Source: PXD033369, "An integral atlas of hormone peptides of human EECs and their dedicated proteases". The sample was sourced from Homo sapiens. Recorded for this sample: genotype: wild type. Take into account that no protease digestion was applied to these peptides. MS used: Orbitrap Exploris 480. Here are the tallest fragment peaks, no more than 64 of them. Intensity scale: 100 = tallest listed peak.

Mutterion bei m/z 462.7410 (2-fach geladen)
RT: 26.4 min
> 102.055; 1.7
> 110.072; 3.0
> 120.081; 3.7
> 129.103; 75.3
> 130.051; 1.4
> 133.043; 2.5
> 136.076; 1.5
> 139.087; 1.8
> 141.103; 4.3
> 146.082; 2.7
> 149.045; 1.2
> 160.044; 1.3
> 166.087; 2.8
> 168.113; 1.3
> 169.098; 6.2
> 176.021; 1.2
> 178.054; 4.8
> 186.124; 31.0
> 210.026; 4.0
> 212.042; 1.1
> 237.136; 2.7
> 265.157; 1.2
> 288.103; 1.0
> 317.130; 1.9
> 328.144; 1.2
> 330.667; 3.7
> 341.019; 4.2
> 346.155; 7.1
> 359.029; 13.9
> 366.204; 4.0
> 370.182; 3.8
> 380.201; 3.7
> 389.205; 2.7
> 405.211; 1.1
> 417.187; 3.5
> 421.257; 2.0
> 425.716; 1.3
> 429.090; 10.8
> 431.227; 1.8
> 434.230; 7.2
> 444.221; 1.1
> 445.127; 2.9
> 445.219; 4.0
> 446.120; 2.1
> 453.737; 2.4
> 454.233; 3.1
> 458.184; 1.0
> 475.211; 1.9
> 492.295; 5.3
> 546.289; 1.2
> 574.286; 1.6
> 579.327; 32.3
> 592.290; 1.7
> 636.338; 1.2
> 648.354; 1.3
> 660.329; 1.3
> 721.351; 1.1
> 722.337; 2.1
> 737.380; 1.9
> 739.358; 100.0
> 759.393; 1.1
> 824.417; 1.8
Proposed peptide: GKC[Carbamidomethyl]SARVF
Probability: 99%
Modifications: carbamidomethylation on C3; Precursor error: +2.9 ppm; Intensity explained: 56%; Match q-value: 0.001; From protein: Retinoic acid receptor responder protein 1 (RARRES1, P49788); Location: 124-131; Organism: Homo sapiens; Neutral mass: 923.467 Da; Order not shown by the fragments: none
Peak assignments:
739.36  y6
579.33  y5
186.12  b2
434.23  y7^2
346.16  b3
169.10  b2-NH3
492.30  y4
370.18  y6^2
120.08  Imm-F
330.67  b6^2
380.20  b7^2
166.09  y1
133.04  Imm-C(cam)
453.74  precursor-H2O^2
722.34  y6-NH3
421.26  y3
475.21  int(C[Carbamidomethyl]SAR)
425.72  y7-NH3^2
660.33  b6
168.11  b2-H2O
328.14  b3-H2O
265.16  y2
759.39  b7
721.35  y6-H2O